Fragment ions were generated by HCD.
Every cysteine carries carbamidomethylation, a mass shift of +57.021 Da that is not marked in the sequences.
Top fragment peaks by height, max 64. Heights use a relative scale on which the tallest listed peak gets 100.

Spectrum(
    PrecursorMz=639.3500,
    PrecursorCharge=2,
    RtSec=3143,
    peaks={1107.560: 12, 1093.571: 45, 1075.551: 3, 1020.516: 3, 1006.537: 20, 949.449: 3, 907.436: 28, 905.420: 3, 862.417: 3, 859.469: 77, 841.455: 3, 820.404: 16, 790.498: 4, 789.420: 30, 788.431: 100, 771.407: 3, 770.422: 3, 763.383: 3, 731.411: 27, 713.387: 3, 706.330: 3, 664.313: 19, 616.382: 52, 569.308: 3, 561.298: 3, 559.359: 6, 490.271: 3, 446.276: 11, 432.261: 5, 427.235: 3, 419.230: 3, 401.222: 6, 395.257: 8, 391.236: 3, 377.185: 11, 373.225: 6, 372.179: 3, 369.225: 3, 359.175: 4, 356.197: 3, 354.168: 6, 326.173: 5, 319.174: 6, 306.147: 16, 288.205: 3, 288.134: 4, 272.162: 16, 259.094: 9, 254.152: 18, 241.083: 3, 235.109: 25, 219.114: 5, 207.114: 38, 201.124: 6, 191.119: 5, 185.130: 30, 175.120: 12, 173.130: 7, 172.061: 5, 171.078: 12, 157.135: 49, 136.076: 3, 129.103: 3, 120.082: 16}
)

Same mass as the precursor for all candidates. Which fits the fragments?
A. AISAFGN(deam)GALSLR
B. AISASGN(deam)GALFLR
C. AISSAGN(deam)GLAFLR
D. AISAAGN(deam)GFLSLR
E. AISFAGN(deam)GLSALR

Best fit: E

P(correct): 0.99
Peak annotations: 120.082 [imm F], 157.135 [a2+], 173.130 [internal IS-CO], 175.120 [y1+], 185.130 [b2+], 191.119 [internal FA-CO], 201.124 [internal IS], 207.114 [internal SF-CO], 219.114 [internal FA], 235.109 [internal SF], 254.152 [b3-H2O+], 272.162 [b3+], 288.134 [internal SFA-H2O], 288.205 [y2+], 306.147 [internal SFA], 391.236 [a4+], 401.222 [b4-H2O+], 419.230 [b4+], 446.276 [y4+], 490.271 [b5+], 559.359 [y5+], 616.382 [y6+], 731.411 [y7+], 770.422 [y8-H2O+], 771.407 [y8-NH3+], 788.431 [y8+], 841.455 [y9-H2O+], 859.469 [y9+], 1006.537 [y10+], 1075.551 [y11-H2O+], 1093.571 [y11+]